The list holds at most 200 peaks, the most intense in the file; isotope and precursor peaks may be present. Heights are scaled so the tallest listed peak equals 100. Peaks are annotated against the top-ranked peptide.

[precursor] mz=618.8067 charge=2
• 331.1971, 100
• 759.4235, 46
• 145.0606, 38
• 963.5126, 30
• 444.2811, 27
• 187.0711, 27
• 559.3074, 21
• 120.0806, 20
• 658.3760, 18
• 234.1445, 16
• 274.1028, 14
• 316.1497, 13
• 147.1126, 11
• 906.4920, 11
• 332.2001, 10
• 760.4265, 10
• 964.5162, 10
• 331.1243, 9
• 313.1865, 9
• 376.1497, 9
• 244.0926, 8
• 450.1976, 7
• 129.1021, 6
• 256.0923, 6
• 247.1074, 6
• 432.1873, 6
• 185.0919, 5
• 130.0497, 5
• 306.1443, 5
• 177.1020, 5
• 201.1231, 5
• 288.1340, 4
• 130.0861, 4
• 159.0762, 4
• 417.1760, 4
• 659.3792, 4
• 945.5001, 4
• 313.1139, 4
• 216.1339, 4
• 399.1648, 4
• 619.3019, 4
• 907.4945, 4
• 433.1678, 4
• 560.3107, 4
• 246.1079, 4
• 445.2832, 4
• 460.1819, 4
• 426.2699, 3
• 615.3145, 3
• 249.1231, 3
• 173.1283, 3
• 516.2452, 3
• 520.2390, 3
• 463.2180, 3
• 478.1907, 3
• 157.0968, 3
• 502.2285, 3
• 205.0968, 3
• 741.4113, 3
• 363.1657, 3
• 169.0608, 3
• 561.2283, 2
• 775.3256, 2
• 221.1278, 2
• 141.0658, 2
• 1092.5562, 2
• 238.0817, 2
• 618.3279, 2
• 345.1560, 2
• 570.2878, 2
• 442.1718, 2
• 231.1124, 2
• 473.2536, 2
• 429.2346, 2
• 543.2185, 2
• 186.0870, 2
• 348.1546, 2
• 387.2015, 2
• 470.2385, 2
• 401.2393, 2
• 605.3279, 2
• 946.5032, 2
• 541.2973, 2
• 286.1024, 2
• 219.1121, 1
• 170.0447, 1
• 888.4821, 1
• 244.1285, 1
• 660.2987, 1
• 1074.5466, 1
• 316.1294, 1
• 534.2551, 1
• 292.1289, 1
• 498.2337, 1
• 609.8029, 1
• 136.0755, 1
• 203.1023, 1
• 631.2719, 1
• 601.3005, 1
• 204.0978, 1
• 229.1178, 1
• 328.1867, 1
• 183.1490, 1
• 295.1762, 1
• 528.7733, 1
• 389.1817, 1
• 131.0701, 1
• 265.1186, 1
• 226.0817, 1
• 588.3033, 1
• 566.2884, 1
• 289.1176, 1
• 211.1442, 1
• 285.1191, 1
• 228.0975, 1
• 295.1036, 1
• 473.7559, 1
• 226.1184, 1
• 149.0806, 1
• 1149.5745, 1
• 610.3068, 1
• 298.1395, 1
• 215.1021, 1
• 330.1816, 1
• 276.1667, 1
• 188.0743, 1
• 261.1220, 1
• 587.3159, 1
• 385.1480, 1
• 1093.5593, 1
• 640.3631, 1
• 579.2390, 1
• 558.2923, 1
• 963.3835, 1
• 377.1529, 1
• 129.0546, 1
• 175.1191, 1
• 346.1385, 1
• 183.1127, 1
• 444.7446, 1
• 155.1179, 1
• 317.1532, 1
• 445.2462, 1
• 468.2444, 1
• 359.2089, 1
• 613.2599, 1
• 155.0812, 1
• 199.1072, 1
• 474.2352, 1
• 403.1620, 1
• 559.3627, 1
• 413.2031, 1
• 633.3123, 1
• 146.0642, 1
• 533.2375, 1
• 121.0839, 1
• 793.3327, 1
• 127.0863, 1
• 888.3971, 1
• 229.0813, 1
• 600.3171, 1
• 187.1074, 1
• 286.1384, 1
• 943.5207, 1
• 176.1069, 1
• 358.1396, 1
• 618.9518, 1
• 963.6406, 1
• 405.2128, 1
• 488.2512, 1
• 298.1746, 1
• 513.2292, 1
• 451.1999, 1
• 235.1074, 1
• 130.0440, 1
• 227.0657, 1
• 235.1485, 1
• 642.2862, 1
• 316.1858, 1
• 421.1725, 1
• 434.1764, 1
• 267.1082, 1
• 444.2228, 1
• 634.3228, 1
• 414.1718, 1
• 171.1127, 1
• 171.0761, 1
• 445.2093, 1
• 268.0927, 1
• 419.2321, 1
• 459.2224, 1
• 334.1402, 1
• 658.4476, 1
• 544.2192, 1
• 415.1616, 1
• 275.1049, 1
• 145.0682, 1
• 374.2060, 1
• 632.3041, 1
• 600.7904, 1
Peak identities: imm F 120.0806, imm F M+1 121.0839, y1-H2O 129.1021, y1-NH3 130.0861, b2 145.0606, b2 M+1 146.0642, y1 147.1126, internal PS-CO 157.0968, internal GE-CO 159.0762, internal GE-H2O 169.0608, internal TV-CO 173.1283, internal GF-CO 177.1020, internal TV-H2O 183.1127, internal LP-CO 183.1490, internal PS 185.0919, internal GE 187.0711, internal VD-CO 187.1074, internal GE M+1 188.0743, internal TV 201.1231, internal GF 205.0968, internal LP 211.1442, internal VD 215.1021, y2-H2O 216.1339, internal FT-CO 221.1278, internal GEG-H2O 226.0817, internal DL 229.1178, internal FT-H2O 231.1124, y2 234.1445, y2 M+1 235.1485, internal GEG 244.0926, a3 246.1079, internal FT 249.1231, b3-H2O 256.0923, b3 274.1028, b3 M+1 275.1049, internal GFT-H2O 288.1340, internal TVD-H2O 298.1395, internal LPS 298.1746, internal GFT 306.1443, b4-H2O 313.1139, y3-H2O 313.1865, internal EGF-H2O 316.1294, internal TVD 316.1497, internal TVD M+1 317.1532, internal VDL 328.1867, b4 331.1243, y3 331.1971, y3 M+1 332.2001, internal EGF 334.1402, internal GFTV 405.2128, internal DLPS 413.2031, y4-H2O 426.2699, internal TVDL 429.2346, y4 444.2811, y8-H2O 2+ 444.7446, y8-H2O 2+ M+1 445.2462, a5 450.1976, a5 M+1 451.1999, b5-H2O 460.1819, internal FTVD 463.2180, y9-H2O 2+ 473.2536, y9-H2O 2+ M+1 473.7559, b5 478.1907, y5-H2O 541.2973, y5 559.3074, y5 M+1 560.3107, b6-H2O 561.2283, y11-H2O 2+ 566.2884, b6 579.2390, precursor-H2O 2+ 609.8029, precursor-H2O 2+ M+1 610.3068, y6-H2O 640.3631, y6 658.3760, y6 M+1 659.3792, b7-H2O 660.2987, y7-H2O 741.4113, y7 759.4235, y7 M+1 760.4265, b8-H2O 775.3256, b8 793.3327, y8-H2O 888.4821, y8 906.4920, y8 M+1 907.4945, y9-H2O 945.5001, y9-H2O M+1 946.5032, y9 963.5126, y9 M+1 964.5162, y10-H2O 1074.5466, y10 1092.5562, y10 M+1 1093.5593, y11 1149.5745
Likeliest peptide: SGEGFTVDLPSK, 99%
Mods: none | Calculated monoisotopic mass: 1235.6034 Da | Precursor error: -3.7 ppm | Matched intensity: 79% | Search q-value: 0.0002

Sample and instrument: The sample originates from Marchantia polymorpha. Digestion protease: trypsin. Instrument: Orbitrap Exploris 480; fragmentation: HCD.